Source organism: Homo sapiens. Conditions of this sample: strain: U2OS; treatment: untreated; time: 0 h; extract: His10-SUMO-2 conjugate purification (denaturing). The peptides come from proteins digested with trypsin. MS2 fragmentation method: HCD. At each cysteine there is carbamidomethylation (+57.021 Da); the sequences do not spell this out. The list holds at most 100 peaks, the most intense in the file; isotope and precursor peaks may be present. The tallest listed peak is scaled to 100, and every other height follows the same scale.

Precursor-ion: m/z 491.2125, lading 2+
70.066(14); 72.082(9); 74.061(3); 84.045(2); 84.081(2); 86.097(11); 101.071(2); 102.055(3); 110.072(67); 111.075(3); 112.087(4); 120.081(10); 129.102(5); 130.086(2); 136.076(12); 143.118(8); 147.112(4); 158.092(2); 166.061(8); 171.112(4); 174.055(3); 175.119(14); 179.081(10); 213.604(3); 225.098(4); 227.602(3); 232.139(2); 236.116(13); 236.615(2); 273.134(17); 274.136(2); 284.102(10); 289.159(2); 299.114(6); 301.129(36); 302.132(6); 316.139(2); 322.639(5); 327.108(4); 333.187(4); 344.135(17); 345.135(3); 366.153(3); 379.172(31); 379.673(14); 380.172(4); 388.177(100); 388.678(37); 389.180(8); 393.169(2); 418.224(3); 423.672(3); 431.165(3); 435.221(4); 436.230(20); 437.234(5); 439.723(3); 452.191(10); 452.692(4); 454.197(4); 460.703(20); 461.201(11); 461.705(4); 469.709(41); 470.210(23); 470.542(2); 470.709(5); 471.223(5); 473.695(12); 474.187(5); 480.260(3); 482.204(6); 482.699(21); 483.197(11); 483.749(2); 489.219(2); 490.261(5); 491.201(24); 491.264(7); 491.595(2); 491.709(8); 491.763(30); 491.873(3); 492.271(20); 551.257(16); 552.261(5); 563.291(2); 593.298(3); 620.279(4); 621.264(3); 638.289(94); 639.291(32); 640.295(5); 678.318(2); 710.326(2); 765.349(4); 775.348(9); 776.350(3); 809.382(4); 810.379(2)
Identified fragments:
175.12 → y1+
289.16 → y2+
436.23 → y3+
551.26 → y4+
638.29 → y5+
775.35 → y6+
388.18 → y6++
344.14 → b2+
431.17 → b3+
158.09 → y1-NH3+
620.28 → y5-H2O+
621.26 → y5-NH3+
379.17 → y6-H2O++
179.08 → a1+
316.14 → a2+
482.20 → parent-H2O++
482.70 → parent-NH3++
225.10 → internal HS
110.07 → imm H
112.09 → imm R-NH3
120.08 → imm F
136.08 → imm Y
111.08 → imm H 13C
345.14 → b2+ 13C
379.67 → y6-H2O++ 13C
380.17 → y6-H2O++ 13C2
388.68 → y6++ 13C
389.18 → y6++ 13C2
437.23 → y3+ 13C
483.20 → parent-NH3++ 13C
552.26 → y4+ 13C
639.29 → y5+ 13C
640.30 → y5+ 13C2
776.35 → y6+ 13C
Candidates:
#1 [Carbamyl]-YHSDFNR	99%
Molecular formula: C42H56N14O14
Calculated monoisotopic mass: 980.4100 Da
Precursor error: +0.4 ppm
Protein match: Scaffold attachment factor B1 (SAFB, Q15424)
Residues: 736-742
Species: Homo sapiens
Observed mass: 980.410 Da
Stretches of unproven order: none